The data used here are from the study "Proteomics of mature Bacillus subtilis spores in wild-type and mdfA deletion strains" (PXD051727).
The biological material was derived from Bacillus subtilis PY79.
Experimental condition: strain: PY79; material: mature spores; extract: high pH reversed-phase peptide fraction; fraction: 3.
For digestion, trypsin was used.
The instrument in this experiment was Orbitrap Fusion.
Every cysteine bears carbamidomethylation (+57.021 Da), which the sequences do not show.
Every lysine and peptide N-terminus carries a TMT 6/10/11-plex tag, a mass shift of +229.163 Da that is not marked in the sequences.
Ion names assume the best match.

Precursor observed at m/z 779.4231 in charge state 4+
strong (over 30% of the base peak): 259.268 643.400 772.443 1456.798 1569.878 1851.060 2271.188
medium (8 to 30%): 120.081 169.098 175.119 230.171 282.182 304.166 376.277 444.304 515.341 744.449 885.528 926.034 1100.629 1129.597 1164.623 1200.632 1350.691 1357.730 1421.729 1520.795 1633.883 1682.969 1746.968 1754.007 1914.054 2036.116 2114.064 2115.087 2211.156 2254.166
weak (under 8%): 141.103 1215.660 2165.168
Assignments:
175.119	y1 +R
304.166	y2 +E
1164.623	y7
1350.691	y9 +AD
1421.729	y10 +A
1520.795	y11 +V
1633.883	y12 +I
1746.968	y13 +I
444.304	b2 +LT
515.341	b3 +A
643.400	b4 +Q
772.443	b5 +E
885.528	b6 +I
1129.597	b8 +ED
1200.632	b9 +A
1100.629	y7-64
1215.660	y8-64
1357.730	y10-64
1456.798	y11-64
1569.878	y12-64
1682.969	y13-64
1754.007	y14-64
1851.060	y15-64
744.449	a5
282.182	int. PAI
230.171	tag ion
Proposed sequence: LTAQEIEDAPAIIVAADKQVEM[+15.9949]ER
Estimated probability: 99%
Elemental formula: C129[13C]8H230N32[15N]2O45S | Calculated mass: 3113.6684 Da | Error: -1.6 ppm | Share of listed intensity explained: 67% | Bonds covered: 15 of 23 | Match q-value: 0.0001 | Organism: Bacillus subtilis